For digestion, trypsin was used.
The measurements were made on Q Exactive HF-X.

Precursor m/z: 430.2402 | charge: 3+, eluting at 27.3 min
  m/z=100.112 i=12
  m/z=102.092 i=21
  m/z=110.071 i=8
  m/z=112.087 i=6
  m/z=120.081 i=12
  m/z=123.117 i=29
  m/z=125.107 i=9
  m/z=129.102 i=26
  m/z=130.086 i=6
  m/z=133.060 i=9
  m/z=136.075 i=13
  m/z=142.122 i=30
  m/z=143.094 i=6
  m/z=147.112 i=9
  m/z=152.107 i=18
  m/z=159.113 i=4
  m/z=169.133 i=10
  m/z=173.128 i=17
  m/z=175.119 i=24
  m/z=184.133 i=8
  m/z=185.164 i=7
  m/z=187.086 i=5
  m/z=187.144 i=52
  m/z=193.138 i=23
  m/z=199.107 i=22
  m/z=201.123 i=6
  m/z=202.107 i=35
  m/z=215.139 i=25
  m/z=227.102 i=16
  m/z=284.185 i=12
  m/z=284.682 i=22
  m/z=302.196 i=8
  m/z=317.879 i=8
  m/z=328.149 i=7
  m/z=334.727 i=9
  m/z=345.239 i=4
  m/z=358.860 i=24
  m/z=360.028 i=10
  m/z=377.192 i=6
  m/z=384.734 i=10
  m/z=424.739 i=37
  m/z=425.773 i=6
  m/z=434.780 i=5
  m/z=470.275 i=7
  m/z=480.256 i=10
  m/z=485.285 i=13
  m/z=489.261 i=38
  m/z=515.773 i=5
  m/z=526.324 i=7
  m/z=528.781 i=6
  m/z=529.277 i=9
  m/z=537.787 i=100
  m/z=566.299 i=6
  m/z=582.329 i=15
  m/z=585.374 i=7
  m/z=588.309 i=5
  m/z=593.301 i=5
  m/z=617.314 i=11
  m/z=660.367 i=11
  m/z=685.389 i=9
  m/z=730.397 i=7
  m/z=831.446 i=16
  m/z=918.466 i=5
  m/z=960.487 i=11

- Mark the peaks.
  175.119 is y1 +R, 377.192 is y2 +W[+15.9949], 424.739 is y6^2, 489.261 is y7^2 +E, 537.787 is y8^2 +P, 358.860 is y8^3, 588.309 is y9^2 +T, 215.139 is b2 +LT, 617.314 is y4-NH3, 730.397 is y5-NH3, 831.446 is y6-NH3, 960.487 is y7-NH3, 480.256 is y7-H2O^2, 528.781 is y8-H2O^2, 529.277 is y8-NH3^2, 187.144 is a2, 328.149 is internal-TPE, 112.087 is imm. R-NH3

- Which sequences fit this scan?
  LTPETLTRW[+15.9949]R
Estimated probability: 0.90